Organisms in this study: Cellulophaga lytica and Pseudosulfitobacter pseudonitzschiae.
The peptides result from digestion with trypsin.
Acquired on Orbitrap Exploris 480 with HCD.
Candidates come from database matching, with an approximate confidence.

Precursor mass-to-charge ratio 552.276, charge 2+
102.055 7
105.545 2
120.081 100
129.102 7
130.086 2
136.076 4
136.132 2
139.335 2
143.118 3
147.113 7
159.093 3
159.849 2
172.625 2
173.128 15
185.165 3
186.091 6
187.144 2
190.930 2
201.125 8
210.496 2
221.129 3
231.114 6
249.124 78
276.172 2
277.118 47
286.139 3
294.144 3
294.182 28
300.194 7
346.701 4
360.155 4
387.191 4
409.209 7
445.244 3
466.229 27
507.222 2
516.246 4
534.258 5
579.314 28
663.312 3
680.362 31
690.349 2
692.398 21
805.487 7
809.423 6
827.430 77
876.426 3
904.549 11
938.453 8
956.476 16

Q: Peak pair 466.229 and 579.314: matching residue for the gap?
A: Between the peaks lies a gap of 113.085, matching leucine or isoleucine (L/I), for which the residue mass is 113.084.

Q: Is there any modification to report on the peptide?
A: The answer is no.

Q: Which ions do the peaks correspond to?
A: 147.113 -> y1 +K, 294.182 -> y2 +F, 409.209 -> y3 +D, 466.229 -> y4 +G, 579.314 -> y5 +I, 680.362 -> y6 +T, 827.430 -> y7 +F, 956.476 -> y8 +E, 277.118 -> b2 +FE, 129.102 -> y1-H2O, 130.086 -> y1-NH3, 276.172 -> y2-H2O, 809.423 -> y7-H2O, 507.222 -> b4-H2O, 249.124 -> a2, 286.139 -> int IGD, 387.191 -> int TIGD, 102.055 -> imm. E, 120.081 -> imm. F

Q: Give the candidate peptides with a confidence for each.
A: FEFTIGDFK
Estimated probability: 0.99